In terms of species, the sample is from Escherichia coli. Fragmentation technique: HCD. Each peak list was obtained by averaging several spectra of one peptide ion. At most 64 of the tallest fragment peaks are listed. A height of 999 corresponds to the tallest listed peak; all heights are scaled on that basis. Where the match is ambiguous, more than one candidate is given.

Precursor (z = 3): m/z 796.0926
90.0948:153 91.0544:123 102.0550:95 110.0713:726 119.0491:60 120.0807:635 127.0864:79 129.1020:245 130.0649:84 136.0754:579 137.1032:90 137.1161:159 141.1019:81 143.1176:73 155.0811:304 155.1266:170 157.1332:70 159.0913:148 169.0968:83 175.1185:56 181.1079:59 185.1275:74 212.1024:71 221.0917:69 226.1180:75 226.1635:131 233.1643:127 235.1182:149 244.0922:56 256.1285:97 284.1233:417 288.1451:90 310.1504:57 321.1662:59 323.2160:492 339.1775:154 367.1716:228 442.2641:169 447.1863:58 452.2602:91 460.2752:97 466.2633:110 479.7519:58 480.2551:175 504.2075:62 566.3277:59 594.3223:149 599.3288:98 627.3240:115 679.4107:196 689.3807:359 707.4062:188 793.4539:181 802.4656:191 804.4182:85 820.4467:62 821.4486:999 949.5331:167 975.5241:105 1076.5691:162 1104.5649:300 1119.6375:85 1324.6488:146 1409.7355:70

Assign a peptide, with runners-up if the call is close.
ALR(+10)DQLNPGEYGLFLGTAHPAK(+8) (prob. 99%)

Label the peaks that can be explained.
  155.1266 y_1
  226.1635 y_2
  323.2160 y_3
  460.2752 y_4
  689.3807 y_7
  802.4656 y_8
  949.5331 y_9
  1119.6375 y_11
  185.1275 b_2
  466.2633 b_4
  594.3223 b_5
  707.4062 b_6
  821.4486 b_7
  975.5241 b_9
  1104.5649 b_10
  1324.6488 b_12
  137.1161 y_1-H2O
  442.2641 y_4-H2O
  804.4182 b_7-NH3
  479.7519 b_9-NH3++
  157.1332 a_2
  566.3277 a_5
  679.4107 a_6
  793.4539 a_7
  1076.5691 a_10
  127.0864 internal PG-CO
  141.1019 internal PA-CO
  155.0811 internal PG
  169.0968 internal PA
  212.1024 internal NP
  221.0917 internal YG
  235.1182 internal HP
  244.0922 internal DQ
  284.1233 internal PGE
  310.1504 internal TAH
  367.1716 internal GTAH
  447.1863 internal PGEY
  504.2075 internal PGEYG
  102.0550 imm(E)
  110.0713 imm(H)
  120.0807 imm(F)
  136.0754 imm(Y)

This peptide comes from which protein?
Threonine synthase (thrC, P00934), residues 360 to 381.

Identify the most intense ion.
The ion at m/z 821.4486 is b_7, corresponding to the first 7 residues (ALRDQLN), charge 1+.

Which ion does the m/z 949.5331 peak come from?
m/z: 949.5331 | Ion: y_9 | Description: the last 9 residues (FLGTAHPAK), charge 1+

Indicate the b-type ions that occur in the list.
b2, b4, b5, b6, b7, b9, b10 and b12.